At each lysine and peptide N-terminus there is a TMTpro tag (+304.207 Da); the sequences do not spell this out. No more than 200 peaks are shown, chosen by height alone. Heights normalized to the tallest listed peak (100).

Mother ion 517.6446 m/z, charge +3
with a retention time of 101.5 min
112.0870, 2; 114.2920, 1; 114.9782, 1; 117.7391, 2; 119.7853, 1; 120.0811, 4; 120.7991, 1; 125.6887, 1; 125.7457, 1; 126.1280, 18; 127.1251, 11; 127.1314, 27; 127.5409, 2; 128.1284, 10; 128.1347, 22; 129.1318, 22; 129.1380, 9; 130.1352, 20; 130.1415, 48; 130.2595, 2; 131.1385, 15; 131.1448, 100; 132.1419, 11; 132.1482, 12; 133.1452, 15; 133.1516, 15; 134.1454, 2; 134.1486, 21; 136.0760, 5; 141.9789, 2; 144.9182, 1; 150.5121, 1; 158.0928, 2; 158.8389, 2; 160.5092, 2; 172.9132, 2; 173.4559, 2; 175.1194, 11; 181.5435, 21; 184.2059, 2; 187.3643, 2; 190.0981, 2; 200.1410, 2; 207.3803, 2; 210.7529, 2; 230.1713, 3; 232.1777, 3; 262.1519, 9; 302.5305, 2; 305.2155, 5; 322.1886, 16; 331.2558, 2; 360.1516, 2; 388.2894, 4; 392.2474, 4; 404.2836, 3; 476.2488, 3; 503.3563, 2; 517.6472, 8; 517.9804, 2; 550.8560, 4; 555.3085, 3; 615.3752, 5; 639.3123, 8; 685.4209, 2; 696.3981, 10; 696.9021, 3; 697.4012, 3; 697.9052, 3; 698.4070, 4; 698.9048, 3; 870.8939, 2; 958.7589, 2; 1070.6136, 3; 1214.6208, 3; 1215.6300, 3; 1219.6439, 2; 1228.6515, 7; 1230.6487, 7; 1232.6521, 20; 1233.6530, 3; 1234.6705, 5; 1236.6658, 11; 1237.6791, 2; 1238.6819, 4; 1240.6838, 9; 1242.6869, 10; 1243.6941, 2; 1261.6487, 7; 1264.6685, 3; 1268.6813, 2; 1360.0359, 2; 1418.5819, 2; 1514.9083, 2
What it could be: {"SYLKEFR": 0.95}
Monoisotopic mass: 1549.9114 Da
Error: +0.4 ppm
Explained intensity: 65%
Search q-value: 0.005
Protein match: Very-long-chain enoyl-CoA reductase (Tecr, Q9CY27)
Residues whose order the peaks leave open: L3-K4
Peak labels: tag reporter at 131.1448, tag reporter at 130.1415, tag reporter at 127.1314, tag reporter at 129.1318, tag reporter at 128.1347, tag reporter at 134.1486, tag reporter at 130.1352, tag reporter at 126.1280, y2 at 322.1886, tag reporter at 133.1516, tag reporter at 133.1452, tag reporter at 131.1385, tag reporter at 132.1482, y1 at 175.1194, tag reporter at 127.1251, tag reporter at 132.1419, tag reporter at 128.1284, tag reporter at 129.1380, prec^3 at 517.6472, b5^2 at 615.3752, Y immonium at 136.0760, cleaved tag at 305.2155, F immonium at 120.0811, b1 at 392.2474, b4^2 at 550.8560, b2 at 555.3085, prec^3 iso1 at 517.9804, tag reporter at 134.1454, y1-NH3 at 158.0928, R-NH3 immonium at 112.0870

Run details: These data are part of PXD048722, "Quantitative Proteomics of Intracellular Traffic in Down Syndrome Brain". Taxon: Mus musculus. Sample conditions: strain: Ts65Dn x B6C3F1 offspring; material: cerebral cortex synaptic fraction; extract: Triton-insoluble synaptic fraction. The peptides come from proteins digested with trypsin. Tandem mass spectra were obtained on Orbitrap Fusion.